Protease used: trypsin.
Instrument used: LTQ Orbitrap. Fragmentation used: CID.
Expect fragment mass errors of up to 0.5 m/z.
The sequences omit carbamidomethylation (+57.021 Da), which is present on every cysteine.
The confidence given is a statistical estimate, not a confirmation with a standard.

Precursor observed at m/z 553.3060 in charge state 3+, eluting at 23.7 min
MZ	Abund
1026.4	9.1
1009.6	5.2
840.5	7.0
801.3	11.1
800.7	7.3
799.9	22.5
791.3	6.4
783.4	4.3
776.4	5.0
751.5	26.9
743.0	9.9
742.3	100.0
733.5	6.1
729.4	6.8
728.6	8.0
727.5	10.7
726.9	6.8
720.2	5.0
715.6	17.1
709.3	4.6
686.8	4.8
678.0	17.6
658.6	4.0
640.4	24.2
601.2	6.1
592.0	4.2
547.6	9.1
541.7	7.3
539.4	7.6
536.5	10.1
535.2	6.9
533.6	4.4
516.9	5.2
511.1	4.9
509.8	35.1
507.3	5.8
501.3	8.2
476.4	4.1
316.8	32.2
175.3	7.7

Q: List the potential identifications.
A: RAAVLESIADRTAER, 0.99

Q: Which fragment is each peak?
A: b14++ 742.3, y9++ 509.8, y5++ 316.8, y14++ 751.5, b6 640.4, b13++ 678.0, y13++ 715.6, y7-NH3 801.3, b7 727.5, b10 1026.4, precursor-H2O+++ 547.6, y1 175.3, b8 840.5, b14-H2O++ 733.5, b10-NH3 1009.6, b5 511.1, b7-H2O 709.3, b11++ 592.0, y4 476.4